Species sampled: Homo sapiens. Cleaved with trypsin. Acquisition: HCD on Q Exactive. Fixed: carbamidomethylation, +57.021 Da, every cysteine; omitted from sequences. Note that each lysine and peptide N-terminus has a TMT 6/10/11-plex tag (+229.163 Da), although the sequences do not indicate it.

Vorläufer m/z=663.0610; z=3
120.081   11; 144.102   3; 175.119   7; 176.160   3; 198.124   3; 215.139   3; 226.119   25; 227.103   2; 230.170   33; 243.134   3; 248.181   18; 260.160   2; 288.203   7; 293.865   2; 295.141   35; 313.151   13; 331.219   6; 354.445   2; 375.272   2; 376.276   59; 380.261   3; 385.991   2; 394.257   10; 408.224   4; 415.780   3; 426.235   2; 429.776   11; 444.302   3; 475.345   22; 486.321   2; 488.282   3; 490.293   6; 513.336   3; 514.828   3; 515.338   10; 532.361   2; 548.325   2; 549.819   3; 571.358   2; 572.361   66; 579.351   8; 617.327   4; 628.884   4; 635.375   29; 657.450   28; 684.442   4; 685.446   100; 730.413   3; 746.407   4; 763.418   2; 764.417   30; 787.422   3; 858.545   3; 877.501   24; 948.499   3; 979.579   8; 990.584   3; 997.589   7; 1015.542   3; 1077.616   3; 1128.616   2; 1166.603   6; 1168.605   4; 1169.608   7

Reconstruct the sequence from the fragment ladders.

The precursor has m/z 663.0610 and charge 3+, which gives a neutral mass of 1986.161 Da.

y series from the C-terminal end, starting value H2O + H+ (19.018):
y1 376.276: +357.258 = K(+229.16)
y2 475.345: +99.069 = V
y3 635.375: +160.030 = C(+57.02)
y4 764.417: +129.042 = E
y5 877.501: +113.084 = L/I
y6 990.584: +113.083 = L/I
y7 1077.616: +87.032 = S
Remainder from the last y ion to MH+: 909.55 = an open gap

b ladder (N-terminus first), start = proton (1.007):
b1 331.219: +330.212 = T with the terminal +229.16
b2 444.302: +113.083 = L/I
b3 515.338: +71.036 = A
b4 572.361: +57.023 = G
b5 685.446: +113.085 = L/I
b? 997.589: +312.143 = an open gap

Between the cleavages of b 685.446 and y 1077.616, by the precursor mass: 225.11 = a gap that fits P + Q (order open)

Putting the steps together: TLAGL[225.11]SLLECVK. This is not a full sequence. Leu and Ile weigh the same, so both are written L.

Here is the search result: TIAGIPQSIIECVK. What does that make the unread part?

225.11 = PQ (calculated 225.111)
The whole peptide comes to 1986.159 Da, against 1986.161 measured.

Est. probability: 0.99
Peak identities: 376.276 is y1, 475.345 is y2, 635.375 is y3, 764.417 is y4, 877.501 is y5, 990.584 is y6, 1077.616 is y7, 331.219 is b1, 444.302 is b2, 515.338 is b3, 572.361 is b4, 685.446 is b5, 997.589 is b8, 746.407 is y4-H2O, 979.579 is b8-H2O, 657.450 is a5, 198.124 is PQ-CO internal, 215.139 is IE-CO internal, 226.119 is PQ internal, 243.134 is IE internal, 295.141 is PQS-H2O internal, 313.151 is PQS internal, 426.235 is IPQS internal, 230.170 is intact tag